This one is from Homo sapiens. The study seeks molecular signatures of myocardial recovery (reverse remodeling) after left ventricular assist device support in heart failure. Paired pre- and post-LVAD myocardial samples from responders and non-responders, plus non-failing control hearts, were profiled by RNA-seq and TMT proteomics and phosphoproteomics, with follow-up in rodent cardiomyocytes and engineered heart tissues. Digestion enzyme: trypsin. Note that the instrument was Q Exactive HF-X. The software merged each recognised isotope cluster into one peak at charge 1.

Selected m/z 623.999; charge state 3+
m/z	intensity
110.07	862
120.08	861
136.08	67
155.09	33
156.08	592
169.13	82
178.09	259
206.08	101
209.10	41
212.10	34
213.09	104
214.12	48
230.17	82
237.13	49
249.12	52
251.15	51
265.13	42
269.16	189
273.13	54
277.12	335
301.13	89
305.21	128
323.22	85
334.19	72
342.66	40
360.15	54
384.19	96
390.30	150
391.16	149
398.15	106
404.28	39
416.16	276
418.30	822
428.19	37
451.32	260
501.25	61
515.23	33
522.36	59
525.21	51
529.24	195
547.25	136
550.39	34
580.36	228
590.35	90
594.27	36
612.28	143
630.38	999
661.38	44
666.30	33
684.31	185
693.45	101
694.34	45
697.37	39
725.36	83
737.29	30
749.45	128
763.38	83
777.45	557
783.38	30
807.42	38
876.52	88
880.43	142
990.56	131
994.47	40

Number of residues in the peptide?
It contains 13 residues.

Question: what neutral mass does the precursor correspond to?
From (m/z − 1.00728) × 3 we get 1868.975 Da.

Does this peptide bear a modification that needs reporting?
Yes. Mods: a TMTpro tag on the N-terminus.

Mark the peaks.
[(156.08, "y1"), (269.16, "y2"), (384.19, "y3"), (547.25, "y4"), (684.31, "y5"), (342.66, "y5^2+"), (783.38, "y6"), (880.43, "y7"), (994.47, "y8"), (418.30, "b1"), (630.38, "b3"), (777.45, "b4"), (876.52, "b5"), (990.56, "b6"), (251.15, "y2-H2O"), (529.24, "y4-H2O"), (666.30, "y5-H2O"), (390.30, "a1"), (749.45, "a4"), (212.10, "internal NP"), (213.09, "internal PD"), (214.12, "internal VN"), (237.13, "internal VH"), (273.13, "internal HY-CO"), (301.13, "internal HY"), (334.19, "internal PVH"), (360.15, "internal PDF"), (416.16, "internal HYD"), (515.23, "internal VHYD"), (612.28, "internal PVHYD"), (725.36, "internal PVHYDL"), (110.07, "imm. H"), (120.08, "imm. F"), (136.08, "imm. Y"), (305.21, "cleaved tag")]

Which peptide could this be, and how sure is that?
[TMTpro]-LPDFVNPVHYDLH
Reliability: high

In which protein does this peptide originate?
Glutamyl aminopeptidase (ENPEP, Q07075), residues 93 to 105.

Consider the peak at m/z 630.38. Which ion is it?
At m/z 630.38: b3, corresponding to the first 3 residues (LPD), charge 1+.